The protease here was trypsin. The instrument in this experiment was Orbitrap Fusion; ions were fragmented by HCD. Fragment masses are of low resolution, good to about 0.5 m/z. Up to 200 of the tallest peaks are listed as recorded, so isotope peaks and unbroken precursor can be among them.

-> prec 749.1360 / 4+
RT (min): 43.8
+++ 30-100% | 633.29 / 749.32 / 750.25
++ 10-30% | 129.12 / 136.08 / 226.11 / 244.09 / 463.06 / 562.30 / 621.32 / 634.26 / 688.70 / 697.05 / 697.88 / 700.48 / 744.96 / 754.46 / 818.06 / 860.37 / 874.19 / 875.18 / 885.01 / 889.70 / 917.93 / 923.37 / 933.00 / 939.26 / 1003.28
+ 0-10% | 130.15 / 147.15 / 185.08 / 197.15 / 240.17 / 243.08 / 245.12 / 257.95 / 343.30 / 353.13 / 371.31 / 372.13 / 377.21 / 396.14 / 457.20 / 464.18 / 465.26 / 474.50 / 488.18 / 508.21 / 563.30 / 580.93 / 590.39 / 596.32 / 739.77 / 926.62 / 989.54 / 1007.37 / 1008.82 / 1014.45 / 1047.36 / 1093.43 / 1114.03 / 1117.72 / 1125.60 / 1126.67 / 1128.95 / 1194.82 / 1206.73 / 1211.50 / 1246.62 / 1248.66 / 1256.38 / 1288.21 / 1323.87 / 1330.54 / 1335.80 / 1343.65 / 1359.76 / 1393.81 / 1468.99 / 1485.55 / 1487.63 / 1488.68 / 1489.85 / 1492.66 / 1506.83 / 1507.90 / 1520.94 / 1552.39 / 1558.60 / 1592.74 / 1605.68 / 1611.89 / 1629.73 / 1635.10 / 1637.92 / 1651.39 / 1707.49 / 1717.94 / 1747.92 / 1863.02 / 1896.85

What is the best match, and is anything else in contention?
EKHILPSSNSGNELQLEQENIAVSQTK
Certainty: confident, 99%

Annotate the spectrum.
129.12 is y1-H2O; 147.15 is y1; 240.17 is b2-H2O; 257.95 is b2; 377.21 is b3-H2O; 463.06 is y4; 464.18 is y4 isotope; 508.21 is b4; 562.30 is y5; 563.30 is y5 isotope; 621.32 is b5; 633.29 is y6; 634.26 is y6 isotope; 688.70 is b13-H2O++ or b13-NH3++; 818.06 is b15++; 860.37 is y8; 939.26 is b17++; 989.54 is y9; 1003.28 is b18++; 1093.43 is b10; 1246.62 is y11; 1487.63 is y13; 1506.83 is b14; 1747.92 is b16

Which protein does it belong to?
Uncharacterized protein LOC108707872 (LOC108707872, A0A8J0UC80), residues 271 to 297 (not unique: other genes encoding it, 1).

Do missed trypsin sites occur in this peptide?
1, C-terminal to K2.

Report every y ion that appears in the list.
y1, y4, y5, y6, y8, y9, y11 and y13.

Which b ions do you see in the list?
b2, b4, b5, b10, b14, b15, b16, b17 and b18.